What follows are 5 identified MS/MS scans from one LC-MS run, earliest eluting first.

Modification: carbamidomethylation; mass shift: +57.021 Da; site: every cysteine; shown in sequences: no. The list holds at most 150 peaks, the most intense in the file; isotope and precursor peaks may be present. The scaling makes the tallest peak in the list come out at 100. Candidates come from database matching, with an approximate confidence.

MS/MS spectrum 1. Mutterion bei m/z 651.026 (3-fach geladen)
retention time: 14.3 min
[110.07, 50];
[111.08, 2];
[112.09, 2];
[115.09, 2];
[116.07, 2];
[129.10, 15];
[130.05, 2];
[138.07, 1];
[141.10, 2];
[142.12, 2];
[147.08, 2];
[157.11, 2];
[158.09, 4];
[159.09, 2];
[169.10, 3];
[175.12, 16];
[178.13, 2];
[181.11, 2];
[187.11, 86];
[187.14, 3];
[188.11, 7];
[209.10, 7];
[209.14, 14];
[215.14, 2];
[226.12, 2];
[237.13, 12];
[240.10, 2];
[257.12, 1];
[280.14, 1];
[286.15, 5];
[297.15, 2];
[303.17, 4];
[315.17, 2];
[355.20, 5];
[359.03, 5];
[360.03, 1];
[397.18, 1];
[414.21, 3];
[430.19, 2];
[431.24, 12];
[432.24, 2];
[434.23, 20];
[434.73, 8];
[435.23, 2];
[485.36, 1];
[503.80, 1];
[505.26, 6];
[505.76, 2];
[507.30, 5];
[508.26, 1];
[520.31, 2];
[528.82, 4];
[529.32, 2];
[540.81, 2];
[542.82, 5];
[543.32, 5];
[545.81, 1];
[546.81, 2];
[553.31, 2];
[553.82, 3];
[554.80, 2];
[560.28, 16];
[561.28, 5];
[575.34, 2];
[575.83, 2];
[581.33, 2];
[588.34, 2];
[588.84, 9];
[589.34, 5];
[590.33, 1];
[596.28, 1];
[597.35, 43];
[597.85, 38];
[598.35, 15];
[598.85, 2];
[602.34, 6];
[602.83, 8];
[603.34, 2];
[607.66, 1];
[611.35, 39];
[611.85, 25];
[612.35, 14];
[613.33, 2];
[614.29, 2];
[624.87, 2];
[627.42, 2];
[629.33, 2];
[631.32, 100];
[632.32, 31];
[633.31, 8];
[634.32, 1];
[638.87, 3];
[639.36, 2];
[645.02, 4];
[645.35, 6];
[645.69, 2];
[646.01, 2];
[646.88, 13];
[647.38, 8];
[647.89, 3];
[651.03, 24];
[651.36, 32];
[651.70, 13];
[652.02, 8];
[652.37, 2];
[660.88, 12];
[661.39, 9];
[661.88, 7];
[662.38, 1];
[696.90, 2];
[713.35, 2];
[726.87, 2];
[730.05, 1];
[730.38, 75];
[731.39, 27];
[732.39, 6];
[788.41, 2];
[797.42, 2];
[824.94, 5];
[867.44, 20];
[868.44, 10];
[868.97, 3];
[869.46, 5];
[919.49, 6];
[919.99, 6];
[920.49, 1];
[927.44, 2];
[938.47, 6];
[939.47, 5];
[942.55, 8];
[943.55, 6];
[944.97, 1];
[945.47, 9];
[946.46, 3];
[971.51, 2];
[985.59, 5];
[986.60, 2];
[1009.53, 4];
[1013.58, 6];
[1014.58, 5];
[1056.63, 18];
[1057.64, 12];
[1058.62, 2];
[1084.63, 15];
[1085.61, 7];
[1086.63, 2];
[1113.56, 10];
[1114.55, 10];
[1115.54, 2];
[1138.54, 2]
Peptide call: ITKRKWEAAHVAEQQR - 0.99
Explained peaks: 110.07 immonium H, 111.08 immonium H isotope, 112.09 immonium R-NH3, 157.11 y1-H2O, 158.09 y1-NH3, 159.09 immonium W, 175.12 y1, 181.11 int. AH-CO, 187.14 a2, 209.10 int. AH, 209.14 int. HV-CO, 215.14 b2, 237.13 int. HV, 280.14 int. AAH, 286.15 y2-NH3, 303.17 y2, 414.21 y3-NH3, 431.24 y3, 434.23 y7(2+), 434.73 y7(2+) isotope, 435.23 y7(2+) 2nd isotope, 505.26 y9(2+), 505.76 y9(2+) isotope, 507.30 b8(2+), 542.82 b9(2+), 543.32 b9(2+) isotope, 560.28 y4, 561.28 y4 isotope, 602.34 b10-H2O(2+), 602.83 b10-NH3(2+), 611.35 b10(2+), 611.85 b10(2+) isotope, 612.35 b10(2+) 2nd isotope, 614.29 y5-NH3, 627.42 b5, 631.32 y5, 632.32 y5 isotope, 645.02 parent-H2O(3+), 645.35 parent-NH3(3+), 645.69 parent-NH3(3+) isotope, 646.01 parent-NH3(3+) 2nd isotope, 651.03 parent(3+), 651.36 parent(3+) isotope, 651.70 parent(3+) 2nd isotope, 652.02 parent(3+) 3rd isotope, 660.88 b11(2+), 661.39 b11(2+) isotope, 661.88 b11(2+) 2nd isotope, 662.38 b11(2+) 3rd isotope, 713.35 y6-NH3, 726.87 y12(2+), 730.38 y6, 731.39 y6 isotope, 732.39 y6 2nd isotope, 824.94 b14(2+), 867.44 y7, 868.44 y7 isotope, 868.97 y14(2+), 919.49 y15(2+), 919.99 y15(2+) isotope, 920.49 y15(2+) 2nd isotope, 938.47 y8, 939.47 y8 isotope, 942.55 b7, 943.55 b7 isotope, 985.59 a8, 986.60 a8 isotope, 1009.53 y9, 1013.58 b8, 1014.58 b8 isotope, 1056.63 a9, 1057.64 a9 isotope, 1084.63 b9, 1138.54 y10

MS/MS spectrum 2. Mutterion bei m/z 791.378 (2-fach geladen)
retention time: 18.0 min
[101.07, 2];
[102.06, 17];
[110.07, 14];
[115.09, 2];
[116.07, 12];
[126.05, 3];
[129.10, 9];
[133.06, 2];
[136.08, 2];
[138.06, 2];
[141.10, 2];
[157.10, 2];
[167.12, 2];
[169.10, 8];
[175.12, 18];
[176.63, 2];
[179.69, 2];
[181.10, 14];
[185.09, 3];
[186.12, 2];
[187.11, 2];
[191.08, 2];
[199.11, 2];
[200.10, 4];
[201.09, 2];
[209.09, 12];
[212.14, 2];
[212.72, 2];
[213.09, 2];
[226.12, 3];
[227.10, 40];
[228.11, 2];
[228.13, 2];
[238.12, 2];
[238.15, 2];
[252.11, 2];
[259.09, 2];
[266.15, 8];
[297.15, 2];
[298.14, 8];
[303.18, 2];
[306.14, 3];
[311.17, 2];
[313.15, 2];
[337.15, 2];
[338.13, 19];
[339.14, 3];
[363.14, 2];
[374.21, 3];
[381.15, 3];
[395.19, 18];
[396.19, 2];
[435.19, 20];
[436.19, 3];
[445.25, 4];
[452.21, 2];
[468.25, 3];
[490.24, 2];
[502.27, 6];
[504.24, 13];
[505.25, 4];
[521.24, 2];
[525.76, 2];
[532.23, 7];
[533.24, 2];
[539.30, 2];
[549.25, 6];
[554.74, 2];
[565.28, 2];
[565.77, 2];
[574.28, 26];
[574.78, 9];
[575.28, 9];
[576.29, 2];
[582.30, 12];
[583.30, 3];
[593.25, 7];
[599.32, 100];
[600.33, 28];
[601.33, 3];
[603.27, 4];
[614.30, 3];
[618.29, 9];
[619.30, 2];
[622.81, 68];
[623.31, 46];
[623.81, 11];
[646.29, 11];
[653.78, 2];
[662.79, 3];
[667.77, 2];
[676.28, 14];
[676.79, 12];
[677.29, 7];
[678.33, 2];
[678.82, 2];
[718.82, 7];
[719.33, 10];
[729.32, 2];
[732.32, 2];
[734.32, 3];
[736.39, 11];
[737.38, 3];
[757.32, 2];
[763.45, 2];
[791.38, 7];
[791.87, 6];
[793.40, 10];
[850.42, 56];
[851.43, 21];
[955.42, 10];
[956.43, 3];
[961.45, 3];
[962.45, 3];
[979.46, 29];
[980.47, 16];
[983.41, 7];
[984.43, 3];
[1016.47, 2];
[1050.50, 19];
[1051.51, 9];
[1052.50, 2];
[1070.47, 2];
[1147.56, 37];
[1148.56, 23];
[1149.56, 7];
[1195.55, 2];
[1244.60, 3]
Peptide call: (-17.03)-QPEPPAEGGHPGAAQR - 0.99
Explained peaks: 101.07 immonium Q, 102.06 immonium E, 110.07 immonium H, 141.10 int. PA-CO, 169.10 int. PA, 175.12 y1, 181.10 a2, 191.08 b2-H2O, 199.11 int. PE-CO, 200.10 int. AQ, 201.09 int. AE, 209.09 b2, 226.12 int. PGA, 227.10 int. PE, 228.11 int. PE isotope, 252.11 int. GGH, 266.15 int. PPA, 297.15 int. PGAA, 298.14 int. PAE, 303.18 y2, 338.13 b3, 339.14 b3 isotope, 374.21 y3, 381.15 int. EGGH, 395.19 int. EPPA, 396.19 int. EPPA isotope, 435.19 b4, 436.19 b4 isotope, 445.25 y4, 452.21 int. PPAEG, 490.24 y10(2+), 502.27 y5, 504.24 a5, 505.25 a5 isotope, 525.76 y11(2+), 532.23 b5, 533.24 b5 isotope, 565.28 y12-H2O(2+), 565.77 y12-NH3(2+), 574.28 y12(2+), 574.78 y12(2+) isotope, 575.28 a6, 576.29 a6 isotope, 582.30 y6-NH3, 599.32 y6, 600.33 y6 isotope, 601.33 y6 2nd isotope, 603.27 b6, 614.30 y13-NH3(2+), 622.81 y13(2+), 623.31 y13(2+) isotope, 623.81 y13(2+) 2nd isotope, 678.33 y14-H2O(2+), 678.82 y14-NH3(2+), 732.32 b7, 736.39 y7, 791.38 parent(2+), 791.87 parent(2+) isotope, 793.40 y8, 850.42 y9, 851.43 y9 isotope, 955.42 a10, 956.43 a10 isotope, 961.45 y10-H2O, 962.45 y10-H2O isotope, 979.46 y10, 980.47 y10 isotope, 983.41 b10, 1050.50 y11, 1051.51 y11 isotope, 1147.56 y12, 1148.56 y12 isotope, 1149.56 y12 2nd isotope, 1244.60 y13

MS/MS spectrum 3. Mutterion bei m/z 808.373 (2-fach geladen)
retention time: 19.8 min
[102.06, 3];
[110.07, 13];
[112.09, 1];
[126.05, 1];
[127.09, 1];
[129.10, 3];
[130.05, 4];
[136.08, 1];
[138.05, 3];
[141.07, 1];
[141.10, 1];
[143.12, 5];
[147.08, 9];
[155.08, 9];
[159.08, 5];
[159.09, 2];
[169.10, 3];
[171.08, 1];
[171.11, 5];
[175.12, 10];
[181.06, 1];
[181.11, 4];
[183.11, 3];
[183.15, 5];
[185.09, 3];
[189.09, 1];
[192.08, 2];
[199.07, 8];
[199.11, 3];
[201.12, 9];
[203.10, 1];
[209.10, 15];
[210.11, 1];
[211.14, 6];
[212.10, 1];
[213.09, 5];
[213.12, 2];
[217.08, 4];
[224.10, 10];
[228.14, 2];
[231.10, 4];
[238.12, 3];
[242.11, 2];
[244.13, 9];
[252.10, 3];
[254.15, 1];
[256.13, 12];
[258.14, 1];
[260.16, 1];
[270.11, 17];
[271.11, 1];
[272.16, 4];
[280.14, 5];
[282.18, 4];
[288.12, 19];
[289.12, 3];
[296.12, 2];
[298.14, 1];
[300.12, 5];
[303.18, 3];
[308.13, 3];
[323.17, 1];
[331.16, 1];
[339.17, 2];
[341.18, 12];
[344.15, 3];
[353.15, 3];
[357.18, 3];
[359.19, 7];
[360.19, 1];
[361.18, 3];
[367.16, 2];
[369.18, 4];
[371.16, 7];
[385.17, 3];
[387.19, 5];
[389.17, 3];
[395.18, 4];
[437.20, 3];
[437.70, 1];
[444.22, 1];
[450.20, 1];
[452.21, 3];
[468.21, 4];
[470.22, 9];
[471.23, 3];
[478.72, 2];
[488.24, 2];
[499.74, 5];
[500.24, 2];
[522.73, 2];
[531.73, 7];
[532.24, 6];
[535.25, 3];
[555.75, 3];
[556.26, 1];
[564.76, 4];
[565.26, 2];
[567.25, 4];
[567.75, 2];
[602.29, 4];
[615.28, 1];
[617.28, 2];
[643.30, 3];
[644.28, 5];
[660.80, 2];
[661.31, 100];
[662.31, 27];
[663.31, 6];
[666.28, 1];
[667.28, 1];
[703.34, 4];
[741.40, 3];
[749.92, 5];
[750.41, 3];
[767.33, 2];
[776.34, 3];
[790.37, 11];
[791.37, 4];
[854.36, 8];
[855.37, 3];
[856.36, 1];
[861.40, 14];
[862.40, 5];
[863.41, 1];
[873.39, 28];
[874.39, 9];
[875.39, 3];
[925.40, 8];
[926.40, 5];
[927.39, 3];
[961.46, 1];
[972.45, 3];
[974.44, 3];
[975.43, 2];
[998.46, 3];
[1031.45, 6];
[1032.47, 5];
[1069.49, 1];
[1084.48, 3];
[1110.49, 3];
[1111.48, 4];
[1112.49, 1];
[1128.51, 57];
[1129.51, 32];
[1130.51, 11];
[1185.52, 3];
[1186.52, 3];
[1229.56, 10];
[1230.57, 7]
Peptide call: ESAVTPGTPDPTCAGR - 0.99
Explained peaks: 102.06 a1, 112.09 immonium R-NH3, 127.09 int. PG-CO, 141.07 int. SA-H2O, 143.12 int. AV-CO, 155.08 int. PG, 159.08 int. SA, 171.11 int. AV, 175.12 y1, 183.11 int. VT-H2O, 185.09 int. PD-CO, 189.09 a2, 199.07 b2-H2O, 199.11 int. TP, 201.12 int. VT, 213.09 int. PD, 217.08 b2, 238.12 int. TPG-H2O, 254.15 int. AVT-H2O, 256.13 int. TPG, 258.14 int. SAV, 270.11 b3-H2O, 271.11 b3-H2O isotope, 272.16 int. AVT, 288.12 b3, 289.12 b3 isotope, 303.18 y3, 357.18 int. TPGT, 359.19 a4, 360.19 a4 isotope, 369.18 b4-H2O, 371.16 int. GTPD, 387.19 b4, 437.20 y8(2+), 437.70 y8(2+) isotope, 468.21 int. PGTPD, 470.22 b5-H2O, 471.23 b5-H2O isotope, 478.72 y9-H2O(2+), 488.24 b5, 555.75 y11-H2O(2+), 564.76 y11(2+), 565.26 int. PGTPDP, 615.28 y12(2+), 643.30 y6-H2O, 644.28 y6-NH3, 661.31 y6, 662.31 y6 isotope, 776.34 y7, 873.39 y8, 874.39 y8 isotope, 875.39 y8 2nd isotope, 974.44 y9, 1031.45 y10, 1110.49 y11-H2O, 1111.48 y11-NH3, 1112.49 y11-NH3 isotope, 1128.51 y11, 1129.51 y11 isotope, 1130.51 y11 2nd isotope, 1229.56 y12, 1230.57 y12 isotope

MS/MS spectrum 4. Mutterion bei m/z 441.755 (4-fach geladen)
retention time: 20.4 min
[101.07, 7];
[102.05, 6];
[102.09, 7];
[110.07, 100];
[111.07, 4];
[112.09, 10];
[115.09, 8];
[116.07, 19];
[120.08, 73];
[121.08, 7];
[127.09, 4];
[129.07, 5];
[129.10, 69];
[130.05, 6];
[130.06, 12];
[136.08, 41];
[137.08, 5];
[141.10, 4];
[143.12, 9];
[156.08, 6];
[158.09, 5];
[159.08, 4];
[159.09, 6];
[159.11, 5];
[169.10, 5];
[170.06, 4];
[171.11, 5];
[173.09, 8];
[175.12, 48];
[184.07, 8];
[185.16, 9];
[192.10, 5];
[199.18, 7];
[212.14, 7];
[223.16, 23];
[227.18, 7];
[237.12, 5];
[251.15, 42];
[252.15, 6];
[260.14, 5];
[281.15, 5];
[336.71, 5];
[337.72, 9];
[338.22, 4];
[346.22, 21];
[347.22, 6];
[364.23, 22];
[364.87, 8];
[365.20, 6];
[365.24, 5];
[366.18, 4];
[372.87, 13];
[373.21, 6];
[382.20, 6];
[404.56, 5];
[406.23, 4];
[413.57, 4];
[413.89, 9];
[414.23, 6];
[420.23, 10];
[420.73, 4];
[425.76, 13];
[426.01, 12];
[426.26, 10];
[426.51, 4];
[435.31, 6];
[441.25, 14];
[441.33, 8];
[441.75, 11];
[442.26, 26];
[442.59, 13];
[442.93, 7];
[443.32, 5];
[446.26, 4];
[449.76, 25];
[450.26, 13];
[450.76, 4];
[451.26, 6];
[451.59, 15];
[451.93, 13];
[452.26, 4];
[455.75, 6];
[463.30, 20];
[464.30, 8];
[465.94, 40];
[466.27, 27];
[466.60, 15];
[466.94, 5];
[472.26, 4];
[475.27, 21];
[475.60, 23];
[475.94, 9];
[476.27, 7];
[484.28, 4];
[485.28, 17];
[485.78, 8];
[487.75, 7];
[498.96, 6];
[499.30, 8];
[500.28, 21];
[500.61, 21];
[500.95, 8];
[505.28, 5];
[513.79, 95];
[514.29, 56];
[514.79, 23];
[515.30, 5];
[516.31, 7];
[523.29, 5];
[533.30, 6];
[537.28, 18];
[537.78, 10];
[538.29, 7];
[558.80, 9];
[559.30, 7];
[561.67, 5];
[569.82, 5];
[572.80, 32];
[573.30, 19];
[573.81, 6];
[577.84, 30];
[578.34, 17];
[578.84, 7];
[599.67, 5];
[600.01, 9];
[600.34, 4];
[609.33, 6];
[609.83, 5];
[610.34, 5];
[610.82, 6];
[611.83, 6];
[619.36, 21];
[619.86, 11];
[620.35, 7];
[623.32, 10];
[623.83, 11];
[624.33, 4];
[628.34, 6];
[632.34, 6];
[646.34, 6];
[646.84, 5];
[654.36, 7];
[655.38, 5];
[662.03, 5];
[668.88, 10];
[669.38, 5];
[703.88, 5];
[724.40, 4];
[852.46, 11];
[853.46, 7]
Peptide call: HLLVM(+15.99)KGAPERVLER - 0.99
Explained peaks: 102.05 immonium E, 110.07 immonium H, 111.07 immonium H isotope, 112.09 immonium R-NH3, 158.09 y1-NH3, 175.12 y1, 223.16 a2, 251.15 b2, 252.15 b2 isotope, 336.71 y5(2+), 346.22 b3-H2O, 347.22 b3-H2O isotope, 364.23 b3, 364.87 b10(3+), 365.20 b10(3+) isotope, 365.24 b3 isotope, 425.76 parent-CH4SO(4+), 426.01 parent-CH4SO(4+) isotope, 426.26 parent-CH4SO(4+) 2nd isotope, 426.51 parent-CH4SO(4+) 3rd isotope, 435.31 a4, 449.76 y7(2+), 450.26 y7(2+) isotope, 450.76 y7(2+) 2nd isotope, 463.30 b4, 464.30 b4 isotope, 485.28 y8(2+), 485.78 y8(2+) isotope, 513.79 y9(2+), 514.29 y9(2+) isotope, 514.79 y9(2+) 2nd isotope, 516.31 y4, 577.84 y10(2+), 578.34 y10(2+) isotope, 578.84 y10(2+) 2nd isotope, 724.40 int. PERVLE

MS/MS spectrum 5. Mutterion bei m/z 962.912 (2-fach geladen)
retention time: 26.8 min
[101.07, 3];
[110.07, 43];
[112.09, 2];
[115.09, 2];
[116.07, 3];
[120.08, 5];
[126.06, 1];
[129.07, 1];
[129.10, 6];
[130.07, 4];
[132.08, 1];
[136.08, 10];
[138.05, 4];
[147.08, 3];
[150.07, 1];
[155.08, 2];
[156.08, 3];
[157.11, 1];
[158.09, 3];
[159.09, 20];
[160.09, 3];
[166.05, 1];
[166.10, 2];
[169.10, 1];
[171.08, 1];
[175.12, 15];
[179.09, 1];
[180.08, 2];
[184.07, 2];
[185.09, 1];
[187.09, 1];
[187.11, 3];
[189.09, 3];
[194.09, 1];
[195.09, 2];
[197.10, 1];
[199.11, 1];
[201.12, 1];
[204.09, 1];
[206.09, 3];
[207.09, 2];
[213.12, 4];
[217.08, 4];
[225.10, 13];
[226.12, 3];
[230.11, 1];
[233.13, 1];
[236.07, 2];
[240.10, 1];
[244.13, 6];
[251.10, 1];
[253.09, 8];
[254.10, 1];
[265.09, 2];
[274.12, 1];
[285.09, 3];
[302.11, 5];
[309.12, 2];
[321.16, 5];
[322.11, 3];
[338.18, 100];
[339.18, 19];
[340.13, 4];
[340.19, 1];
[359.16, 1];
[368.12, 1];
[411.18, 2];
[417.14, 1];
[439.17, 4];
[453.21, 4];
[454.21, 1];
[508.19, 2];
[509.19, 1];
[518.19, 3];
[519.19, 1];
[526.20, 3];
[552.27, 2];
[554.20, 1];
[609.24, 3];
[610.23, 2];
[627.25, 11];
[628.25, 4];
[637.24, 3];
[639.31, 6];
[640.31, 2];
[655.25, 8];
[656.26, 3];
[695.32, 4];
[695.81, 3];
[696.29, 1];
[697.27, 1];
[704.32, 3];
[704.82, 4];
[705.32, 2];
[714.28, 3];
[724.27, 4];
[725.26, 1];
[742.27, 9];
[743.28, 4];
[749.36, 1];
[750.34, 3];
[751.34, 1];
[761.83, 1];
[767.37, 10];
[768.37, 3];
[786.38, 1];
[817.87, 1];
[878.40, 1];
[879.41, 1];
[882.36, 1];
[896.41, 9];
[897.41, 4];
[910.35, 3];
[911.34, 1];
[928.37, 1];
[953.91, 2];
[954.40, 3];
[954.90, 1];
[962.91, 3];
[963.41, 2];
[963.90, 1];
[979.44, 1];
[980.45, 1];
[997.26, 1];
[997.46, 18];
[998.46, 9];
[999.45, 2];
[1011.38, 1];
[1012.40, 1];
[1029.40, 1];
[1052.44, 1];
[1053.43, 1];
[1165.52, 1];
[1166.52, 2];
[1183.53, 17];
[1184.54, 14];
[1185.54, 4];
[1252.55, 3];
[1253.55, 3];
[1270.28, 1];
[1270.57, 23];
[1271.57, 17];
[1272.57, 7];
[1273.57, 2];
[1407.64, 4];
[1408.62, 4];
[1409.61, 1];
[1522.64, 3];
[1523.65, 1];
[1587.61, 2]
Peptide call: TDWDHSWTEQSVDYR - 0.99
Explained peaks: 101.07 immonium Q, 110.07 immonium H, 112.09 immonium R-NH3, 136.08 immonium Y, 157.11 y1-H2O, 158.09 y1-NH3, 159.09 immonium W, 160.09 immonium W isotope, 169.10 int. SV-H2O, 175.12 y1, 187.11 int. SV, 189.09 a2, 197.10 int. HS-CO, 207.09 int. HS-H2O, 217.08 b2, 225.10 int. HS, 253.09 int. DH, 254.10 int. DH isotope, 274.12 int. SW, 302.11 int. DW, 321.16 y2-NH3, 322.11 int. DHS-H2O, 338.18 y2, 339.18 y2 isotope, 340.13 int. DHS, 340.19 y2 2nd isotope, 359.16 int. TEQ, 411.18 int. HSW, 417.14 int. DWD, 439.17 int. WDH, 453.21 y3, 518.19 b4, 519.19 b4 isotope, 526.20 int. WDHS, 552.27 y4, 554.20 int. DWDH, 627.25 a5, 628.25 a5 isotope, 637.24 b5-H2O, 639.31 y5, 640.31 y5 isotope, 655.25 b5, 695.32 y11-H2O(2+), 704.32 y11(2+), 704.82 y11(2+) isotope, 705.32 y11(2+) 2nd isotope, 714.28 a6, 724.27 b6-H2O, 742.27 b6, 743.28 b6 isotope, 749.36 y6-H2O, 750.34 y6-NH3, 761.83 y12(2+), 767.37 y6, 768.37 y6 isotope, 878.40 y7-H2O, 879.41 y7-H2O isotope, 896.41 y7, 897.41 y7 isotope, 910.35 b7-H2O, 953.91 parent-H2O(2+), 954.40 parent-H2O(2+) isotope, 962.91 parent(2+), 963.41 parent(2+) isotope, 963.90 parent(2+) 2nd isotope, 979.44 y8-H2O, 980.45 y8-H2O isotope, 997.46 y8, 998.46 y8 isotope, 1029.40 b8, 1165.52 y9-H2O, 1183.53 y9, 1184.54 y9 isotope, 1185.54 y9 2nd isotope, 1252.55 y10-H2O, 1253.55 y10-H2O isotope, 1270.57 y10, 1271.57 y10 isotope, 1272.57 y10 2nd isotope, 1273.57 y10 3rd isotope, 1407.64 y11, 1522.64 y12, 1523.65 y12 isotope

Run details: The sample was taken from Homo sapiens. The study asks why the celiac disease associated HLA-DQ variants DQ2.5, DQ2.2 and DQ7.5 carry different disease risks by comparing the self-peptides they present. HLA-DQ molecules were affinity purified from nine EBV-transformed B-lymphoblastoid cell lines, three per DQ type, and the bound peptides were eluted. Each cell line had two biological experiments, each run in triplicate by LC-MS/MS, for label-free relative quantification and binding motif analysis. Sample conditions: strain: EBV-transformed B-lymphoblastoid cell line; material: cells; medium: RPMI with 10% fetal calf serum; extract: HLA-DQ bound peptides, anti-DQ affinity purification and acid elution; method: nano-LC C18, Q Exactive data-dependent acquisition, positive mode. Ions fragmented via HCD.